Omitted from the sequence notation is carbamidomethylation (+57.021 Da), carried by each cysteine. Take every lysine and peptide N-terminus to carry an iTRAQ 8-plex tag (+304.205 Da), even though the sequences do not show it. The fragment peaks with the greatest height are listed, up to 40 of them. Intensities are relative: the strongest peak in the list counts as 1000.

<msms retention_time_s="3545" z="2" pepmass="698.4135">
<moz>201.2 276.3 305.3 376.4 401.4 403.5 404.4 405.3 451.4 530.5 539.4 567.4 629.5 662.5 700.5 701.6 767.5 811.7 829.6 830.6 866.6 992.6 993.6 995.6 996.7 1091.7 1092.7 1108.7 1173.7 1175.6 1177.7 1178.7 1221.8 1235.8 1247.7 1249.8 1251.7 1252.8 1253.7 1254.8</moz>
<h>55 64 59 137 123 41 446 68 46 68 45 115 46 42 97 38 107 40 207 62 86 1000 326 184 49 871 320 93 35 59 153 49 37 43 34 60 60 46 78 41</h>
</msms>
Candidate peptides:
1) VYEAVELLR, 99%
Mods: only the fixed ones
Calculated mass: 1394.8076 Da
Matched intensity: 61%
Backbone bonds with an ion: 8 of 8
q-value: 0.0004
From protein: Gem-associated protein 5 (Gemin5, D3ZGD0)
Precursor neutral mass: 1394.812 Da
Order not fixed by the main ion series: none
Marked peaks: 376.4: a1, 401.4: y3, 404.4: b1, 405.3: b1 isotope, 530.5: y4, 539.4: a2, 567.4: b2, 629.5: y5, 700.5: y6, 701.6: y6 isotope, 767.5: b4, 811.7: y7-H2O, 829.6: y7, 830.6: y7 isotope, 866.6: b5, 992.6: y8, 993.6: y8 isotope, 995.6: b6, 996.7: b6 isotope, 1108.7: b7, 1221.8: b8

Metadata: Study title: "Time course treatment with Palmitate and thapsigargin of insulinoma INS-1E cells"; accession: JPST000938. The sample analysed here came from Rattus rattus. Recorded for this sample: material: INS-1E insulinoma cells; strain: INS-1E. Peptides were produced with trypsin as the protease. Instrument = LTQ Orbitrap Velos; fragmentation = CID. Low-resolution MS/MS; allow 0.5 m/z on fragment masses.